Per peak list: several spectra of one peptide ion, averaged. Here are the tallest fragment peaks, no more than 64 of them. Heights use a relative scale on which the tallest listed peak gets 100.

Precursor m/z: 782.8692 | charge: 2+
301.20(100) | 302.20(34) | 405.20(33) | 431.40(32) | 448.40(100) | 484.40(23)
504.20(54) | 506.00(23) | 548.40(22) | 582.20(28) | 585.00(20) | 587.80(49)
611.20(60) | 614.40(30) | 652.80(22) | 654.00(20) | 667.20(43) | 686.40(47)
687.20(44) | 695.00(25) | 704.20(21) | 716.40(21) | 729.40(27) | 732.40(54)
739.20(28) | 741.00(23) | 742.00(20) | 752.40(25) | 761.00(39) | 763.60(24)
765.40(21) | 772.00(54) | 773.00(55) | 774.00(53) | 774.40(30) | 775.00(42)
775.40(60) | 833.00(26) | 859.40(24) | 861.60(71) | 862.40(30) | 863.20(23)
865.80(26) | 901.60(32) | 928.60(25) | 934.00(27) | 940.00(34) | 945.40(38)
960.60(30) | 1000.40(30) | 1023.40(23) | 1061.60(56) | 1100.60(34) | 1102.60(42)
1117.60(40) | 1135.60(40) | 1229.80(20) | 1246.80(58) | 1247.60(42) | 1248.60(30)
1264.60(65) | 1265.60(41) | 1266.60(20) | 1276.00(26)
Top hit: C[+57.0215]EDVTVEGQVFPGK - 99%
Formula: C67H105N17O24S; Explained intensity: 34%; Cleavages seen: 7 of 13; Protein match: LRP chaperone MESD (mesd, A1L243)
Explained peaks:
301.20	y3
448.40	y4
861.60	y8
1264.60	b11
1061.60	y10
732.40	y7
504.20	b4
686.40	b6-H2O
1265.60	b11 13C
1117.60	b10
405.20	b3
431.40	y8^2+
862.40	y8 13C
1000.40	b9-H2O
960.60	y9
704.20	b6

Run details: organism=Danio rerio. Ion dissociation was performed by CID. Fragment m/z values are accurate only to about 0.5.